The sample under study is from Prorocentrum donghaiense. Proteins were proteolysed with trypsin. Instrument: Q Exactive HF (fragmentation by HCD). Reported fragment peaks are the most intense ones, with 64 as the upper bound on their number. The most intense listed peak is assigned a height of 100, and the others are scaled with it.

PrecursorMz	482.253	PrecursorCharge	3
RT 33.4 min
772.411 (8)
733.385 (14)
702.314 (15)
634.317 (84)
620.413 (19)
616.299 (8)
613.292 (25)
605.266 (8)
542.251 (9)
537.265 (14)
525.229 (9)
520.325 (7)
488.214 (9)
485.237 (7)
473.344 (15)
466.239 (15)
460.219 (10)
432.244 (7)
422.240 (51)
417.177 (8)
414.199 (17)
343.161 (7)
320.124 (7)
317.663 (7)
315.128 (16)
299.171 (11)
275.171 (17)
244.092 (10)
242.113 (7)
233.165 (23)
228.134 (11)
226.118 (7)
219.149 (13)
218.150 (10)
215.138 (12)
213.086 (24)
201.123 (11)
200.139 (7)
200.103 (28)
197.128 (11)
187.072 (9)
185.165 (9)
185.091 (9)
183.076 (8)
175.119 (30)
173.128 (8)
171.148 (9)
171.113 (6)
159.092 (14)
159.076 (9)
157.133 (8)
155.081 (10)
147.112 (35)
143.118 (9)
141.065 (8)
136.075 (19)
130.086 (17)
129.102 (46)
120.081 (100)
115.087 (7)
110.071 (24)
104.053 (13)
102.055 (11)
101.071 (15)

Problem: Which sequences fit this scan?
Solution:
1. AQVDAGAVVPDFGAK [very high]

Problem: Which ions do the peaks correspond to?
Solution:
147.112	y1
218.150	y2
275.171	y3
422.240	y4
537.265	y5
634.317	y6
317.663	y6^2+
733.385	y7
200.103	b2
299.171	b3
414.199	b4
485.237	b5
542.251	b6
613.292	b7
129.102	y1-H2O
130.086	y1-NH3
200.139	y2-H2O
201.123	y2-NH3
183.076	b2-NH3
525.229	b6-NH3
143.118	int. AV-CO
159.076	int. DA-CO
171.113	int. AV
185.091	int. PD-CO
187.072	int. DA
197.128	int. VP
213.086	int. PD
228.134	int. QV
244.092	int. DAG
315.128	int. DAGA
320.124	int. DFG
343.161	int. QVD
417.177	int. PDFG
488.214	int. PDFGA
101.071	imm(Q)
120.081	imm(F)